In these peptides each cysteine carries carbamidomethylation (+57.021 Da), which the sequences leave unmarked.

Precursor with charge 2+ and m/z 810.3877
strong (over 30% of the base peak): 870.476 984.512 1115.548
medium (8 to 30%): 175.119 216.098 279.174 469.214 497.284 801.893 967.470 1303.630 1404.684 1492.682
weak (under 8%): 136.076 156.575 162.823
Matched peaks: 175.119 y1 | 870.476 y7 | 984.512 y8 | 1115.548 y9 | 1303.630 y11 | 1404.684 y12 | 216.098 b2
Peptide call: QSTSTMNPENLIER
Posterior probability: 90%
Modifications: none
Mass error: -0.8 ppm
Share of listed intensity explained: 74%

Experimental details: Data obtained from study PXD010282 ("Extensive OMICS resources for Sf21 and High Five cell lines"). The study's record names Spodoptera frugiperda and Trichoplusia ni. Digested with trypsin. These are deconvoluted peaks, so an ion of higher charge, the precursor included, can appear at its 1+ m/z.